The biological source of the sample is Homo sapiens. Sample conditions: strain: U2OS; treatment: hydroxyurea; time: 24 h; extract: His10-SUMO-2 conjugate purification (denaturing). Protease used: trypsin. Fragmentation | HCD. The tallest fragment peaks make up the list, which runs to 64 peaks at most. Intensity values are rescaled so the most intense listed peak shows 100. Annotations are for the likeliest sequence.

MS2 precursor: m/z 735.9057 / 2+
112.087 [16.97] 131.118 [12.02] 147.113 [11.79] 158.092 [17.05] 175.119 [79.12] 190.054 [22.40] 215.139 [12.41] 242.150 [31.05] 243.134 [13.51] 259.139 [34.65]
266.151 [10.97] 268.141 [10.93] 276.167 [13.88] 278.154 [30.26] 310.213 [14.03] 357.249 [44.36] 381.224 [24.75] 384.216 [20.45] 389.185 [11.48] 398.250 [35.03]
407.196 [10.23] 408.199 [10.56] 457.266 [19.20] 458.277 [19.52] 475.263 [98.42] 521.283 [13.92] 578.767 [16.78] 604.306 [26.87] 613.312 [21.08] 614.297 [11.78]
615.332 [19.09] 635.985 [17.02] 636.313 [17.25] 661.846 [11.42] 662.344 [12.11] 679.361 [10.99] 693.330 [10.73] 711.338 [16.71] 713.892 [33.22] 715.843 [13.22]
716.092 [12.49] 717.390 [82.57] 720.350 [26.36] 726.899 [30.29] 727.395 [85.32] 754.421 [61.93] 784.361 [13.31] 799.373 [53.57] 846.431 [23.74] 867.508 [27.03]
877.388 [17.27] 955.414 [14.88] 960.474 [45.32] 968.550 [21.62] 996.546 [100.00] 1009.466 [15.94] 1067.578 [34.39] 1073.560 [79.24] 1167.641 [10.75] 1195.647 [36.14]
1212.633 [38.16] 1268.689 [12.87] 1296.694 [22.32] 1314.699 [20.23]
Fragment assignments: 112.09 imm R-NH3 | 158.09 y(1)-NH3 | 175.12 y(1) | 215.14 int EL-CO | 242.15 b(2) | 243.13 int EL | 259.14 y(2)-NH3 | 276.17 y(2) | 381.22 b(3)-NH3 | 398.25 b(3) | 475.26 y(4) | 604.31 y(5) | 615.33 y(10) 2+ | 679.36 y(11) 2+ | 717.39 y(6) | 726.90 parent-H2O 2+ | 727.40 parent-NH3 2+ | 754.42 b(6) | 846.43 y(7) | 867.51 b(7) | 960.47 y(8) | 968.55 a(8) | 996.55 b(8) | 1067.58 b(9) | 1073.56 y(9) | 1167.64 a(10) | 1195.65 b(10) | 1212.63 y(10)-NH3 | 1268.69 a(11) | 1296.69 b(11)
Likeliest peptide: IQRLNELEAQTR, 0.99
Bonds covered: 11 of 11
Measured neutral mass: 1469.797 Da